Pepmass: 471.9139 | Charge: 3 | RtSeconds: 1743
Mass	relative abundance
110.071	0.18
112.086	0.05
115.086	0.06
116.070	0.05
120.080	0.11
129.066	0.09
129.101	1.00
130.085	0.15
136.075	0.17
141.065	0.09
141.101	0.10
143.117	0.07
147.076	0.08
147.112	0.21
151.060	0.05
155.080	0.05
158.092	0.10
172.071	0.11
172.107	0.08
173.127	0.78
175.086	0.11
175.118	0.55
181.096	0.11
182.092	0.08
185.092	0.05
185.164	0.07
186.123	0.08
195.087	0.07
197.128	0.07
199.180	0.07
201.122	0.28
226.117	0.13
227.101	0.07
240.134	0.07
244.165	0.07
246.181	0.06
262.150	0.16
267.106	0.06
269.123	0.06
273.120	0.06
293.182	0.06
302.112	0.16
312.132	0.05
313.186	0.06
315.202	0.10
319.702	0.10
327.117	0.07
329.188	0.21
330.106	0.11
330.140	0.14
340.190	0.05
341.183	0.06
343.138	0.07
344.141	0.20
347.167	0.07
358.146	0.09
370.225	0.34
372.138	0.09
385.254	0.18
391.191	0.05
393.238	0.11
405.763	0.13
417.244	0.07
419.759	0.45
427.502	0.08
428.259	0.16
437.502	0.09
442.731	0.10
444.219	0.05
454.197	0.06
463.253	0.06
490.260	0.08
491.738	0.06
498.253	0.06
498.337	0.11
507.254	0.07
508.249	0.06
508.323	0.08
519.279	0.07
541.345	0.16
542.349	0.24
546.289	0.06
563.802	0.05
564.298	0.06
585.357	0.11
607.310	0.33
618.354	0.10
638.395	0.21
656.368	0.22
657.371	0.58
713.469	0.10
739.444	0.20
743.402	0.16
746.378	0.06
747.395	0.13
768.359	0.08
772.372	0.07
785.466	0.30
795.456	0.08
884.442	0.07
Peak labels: 175.118: y1, 262.150: y2, 391.191: y3, 490.260: y4, 618.354: y5, 747.395: y6, 442.731: y7(2+), 507.254: y8(2+), 607.310: y10(2+), 201.122: b2, 158.092: y1-NH3, 498.253: y8-H2O(2+), 173.127: a2, 110.071: imm. H, 112.086: imm. R-NH3
Peptide: SLSLEHEKVESR [firm]
Mods: none
Chemical formula: C59H100N18O22
Monoisotopic mass: 1412.7260 Da
Precursor error: -4.3 ppm
Intensity explained: 23%
Backbone bonds with an ion: 9 of 11
Measured neutral mass: 1412.720 Da
Stretches of unproven order: S1-L2, S3-L4

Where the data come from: The sample comes from Arabidopsis thaliana. The sample: genotype: PRR9:PRR9-GFP transgenic; material: seedlings; treatment: blue light 40 µmol m-2 s-1; time: 5 h blue light from ZT0 (ZT5); medium: MS medium with 3% sucrose; extract: GFP-Trap immunoprecipitation of PRR9-GFP, on-bead trypsin digest. Cleavage enzyme: trypsin. Spectra were recorded on Orbitrap Fusion Lumos using HCD fragmentation.